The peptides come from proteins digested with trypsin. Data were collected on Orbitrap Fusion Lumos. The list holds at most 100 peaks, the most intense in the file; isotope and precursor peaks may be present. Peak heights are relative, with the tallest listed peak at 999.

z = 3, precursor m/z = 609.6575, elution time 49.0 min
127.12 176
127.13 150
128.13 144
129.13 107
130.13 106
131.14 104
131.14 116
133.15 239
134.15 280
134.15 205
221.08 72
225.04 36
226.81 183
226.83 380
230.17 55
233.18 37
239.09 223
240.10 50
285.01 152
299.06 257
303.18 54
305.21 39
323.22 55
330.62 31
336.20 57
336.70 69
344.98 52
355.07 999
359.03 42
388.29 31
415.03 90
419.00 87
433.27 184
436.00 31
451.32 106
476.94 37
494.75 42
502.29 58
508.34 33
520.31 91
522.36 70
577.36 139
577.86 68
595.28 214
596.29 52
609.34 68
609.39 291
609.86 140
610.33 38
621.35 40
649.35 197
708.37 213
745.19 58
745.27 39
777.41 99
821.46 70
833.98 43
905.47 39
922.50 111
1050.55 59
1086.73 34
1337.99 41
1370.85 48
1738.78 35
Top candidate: [TMTpro]-QSEQQTLLYEQR
Match probability: 99%
Modifications: a TMTpro tag on the N-terminus | Chemical formula: C72[13C]7H128N20[15N]2O27 | Theoretical neutral mass: 1825.9495 Da | Mass error: +0.7 ppm | Bond coverage: 9 of 11 | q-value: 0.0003 | Order not shown by the fragments: Y9-E10, Q11-R12
Fragment assignments: y2+ 303.18, y4+ 595.28, y5+ 708.37, y6+ 821.46, y7+ 922.50, y8+ 1050.55, b1+ 433.27, b2+ 520.31, b3+ 649.35, b4+ 777.41, b2-H2O+ 502.29, a3+ 621.35, cleaved tag 305.21, reporter ion 127.12, reporter ion 127.13, reporter ion 128.13, reporter ion 129.13, reporter ion 130.13, reporter ion 131.14, reporter ion 131.14, reporter ion 133.15, reporter ion 134.15, reporter ion 134.15, y4+ isotope 596.29